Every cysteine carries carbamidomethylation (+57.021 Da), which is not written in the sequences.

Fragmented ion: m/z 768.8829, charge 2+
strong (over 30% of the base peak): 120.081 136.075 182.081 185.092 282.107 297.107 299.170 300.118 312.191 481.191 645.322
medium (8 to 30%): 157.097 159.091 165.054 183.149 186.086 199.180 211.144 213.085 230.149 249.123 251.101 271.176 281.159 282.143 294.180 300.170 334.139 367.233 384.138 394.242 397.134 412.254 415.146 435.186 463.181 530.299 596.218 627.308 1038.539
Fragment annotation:
182.081: y1
297.107: y2
384.138: y3
481.191: y4
596.218: y5
186.086: b2
299.170: b3
412.254: b4
463.181: y4-H2O
281.159: b3-H2O
282.143: b3-NH3
394.242: b4-H2O
271.176: a3
157.097: int. PS-CO
183.149: int. LP-CO
185.092: int. PS
211.144: int. LP
213.085: int. DP
249.123: int. TF
282.107: int. DPS-H2O
294.180: int. PLT-H2O
300.118: int. DPS
312.191: int. PLT
334.139: int. FAD
415.146: int. DPSD
435.186: int. TFAD
530.299: int. PLTFA
645.322: int. PLTFAD
120.081: F immonium
136.075: Y immonium
Top hit: QGLLPLTFADPSDY
Estimated confidence: very high
Modified residues: none
Precursor error: +0.3 ppm
Bond coverage: 8 of 13
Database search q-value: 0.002
Termini: one end was not made by the enzyme
Residues the ladder does not order: Q1-G2, P5-A9

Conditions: The sample: genotype: wild type; material: liver. Protease: trypsin. The spectra were recorded with HCD fragmentation.